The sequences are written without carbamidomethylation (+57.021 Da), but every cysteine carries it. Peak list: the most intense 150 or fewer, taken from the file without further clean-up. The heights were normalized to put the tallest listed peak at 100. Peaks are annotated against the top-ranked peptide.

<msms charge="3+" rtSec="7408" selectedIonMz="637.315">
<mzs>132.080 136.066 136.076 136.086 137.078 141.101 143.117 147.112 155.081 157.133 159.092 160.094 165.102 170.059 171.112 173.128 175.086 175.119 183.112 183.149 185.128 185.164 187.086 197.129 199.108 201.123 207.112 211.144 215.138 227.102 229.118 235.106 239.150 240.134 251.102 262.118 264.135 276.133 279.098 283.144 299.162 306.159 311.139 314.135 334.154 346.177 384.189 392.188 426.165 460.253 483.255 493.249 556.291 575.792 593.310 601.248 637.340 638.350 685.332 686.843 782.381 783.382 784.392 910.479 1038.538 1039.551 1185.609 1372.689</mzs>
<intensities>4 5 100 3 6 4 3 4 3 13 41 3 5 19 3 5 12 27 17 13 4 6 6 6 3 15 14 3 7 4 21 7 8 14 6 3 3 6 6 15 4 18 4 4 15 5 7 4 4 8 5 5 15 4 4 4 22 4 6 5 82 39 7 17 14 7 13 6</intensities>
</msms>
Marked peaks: y1 +R 175.119, y4 +SFF 556.291, y5 +E 685.332, y6 +P 782.381, y7 +K 910.479, y8 +Q 1038.538, y9 +F 1185.609, y9²⁺ 593.310, b2 +LD 229.118, b3 +Y 392.188, a2 201.123, internal PE-CO 199.108, internal SF-CO 207.112, internal PE 227.102, internal SF 235.106, internal DY-CO 251.102, internal FQ 276.133, internal DY 279.098, internal YF-CO 283.144, internal FW-CO 306.159, internal YF 311.139, internal PES 314.135, internal FW 334.154, internal DYF 426.165, internal QKPE 483.255, immonium Y 136.076, immonium W 159.092, immonium Y iso1 137.078, immonium W iso1 160.094, y6 iso1 783.382, y6 iso2 784.392
Sequence: LDYFWFQKPESFFR (firm)
Modified residues: none | Chemical formula: C96H124N20O22 | Calculated mass: 1908.9199 Da | Species: Glycine max | Precursor neutral mass: 1908.923 Da

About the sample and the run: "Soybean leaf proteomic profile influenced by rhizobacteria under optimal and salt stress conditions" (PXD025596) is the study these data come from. Derived from Glycine max. Sample details: material: leaf; setting: growth chamber, vermiculite; time: 28 days after planting. The proteins had been digested by trypsin. Data were collected on Q Exactive HF.